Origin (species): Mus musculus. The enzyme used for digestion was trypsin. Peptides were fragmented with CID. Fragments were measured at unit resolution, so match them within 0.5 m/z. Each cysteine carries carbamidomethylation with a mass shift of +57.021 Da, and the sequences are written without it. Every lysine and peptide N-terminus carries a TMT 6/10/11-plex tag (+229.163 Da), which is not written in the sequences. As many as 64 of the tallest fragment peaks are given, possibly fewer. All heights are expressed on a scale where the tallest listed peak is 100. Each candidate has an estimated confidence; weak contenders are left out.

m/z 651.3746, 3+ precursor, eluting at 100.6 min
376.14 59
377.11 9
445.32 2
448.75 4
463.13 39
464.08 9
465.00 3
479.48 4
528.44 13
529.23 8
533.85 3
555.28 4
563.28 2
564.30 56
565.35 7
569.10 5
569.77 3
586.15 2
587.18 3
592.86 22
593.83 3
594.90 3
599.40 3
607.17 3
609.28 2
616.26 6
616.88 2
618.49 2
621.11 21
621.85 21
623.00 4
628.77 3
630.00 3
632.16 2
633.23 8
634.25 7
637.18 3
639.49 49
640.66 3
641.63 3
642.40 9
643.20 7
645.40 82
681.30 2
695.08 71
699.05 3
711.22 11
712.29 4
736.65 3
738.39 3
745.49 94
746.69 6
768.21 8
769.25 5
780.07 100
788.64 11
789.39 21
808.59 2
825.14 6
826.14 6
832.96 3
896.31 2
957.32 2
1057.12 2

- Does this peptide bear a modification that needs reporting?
  No.

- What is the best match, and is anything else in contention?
  VSGLLEEVAGGFTSK
Certainty: 0.99

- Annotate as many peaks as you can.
  y1 376.14
y2 463.13
y4 711.22
y5 768.21
y7 896.31
y7^2 448.75
b4 586.15
b7 957.32
b8^2 528.44
b10^2 592.86
b11^2 621.11
b12^2 695.08
b13^2 745.49
b14^2 789.39
b5-H2O 681.30
b14-H2O^2 780.07
y3 or b9^2 564.30
prec-H2O^3 645.40
y1+i 377.11
y2+i 464.08
y4+i 712.29
y5+i 769.25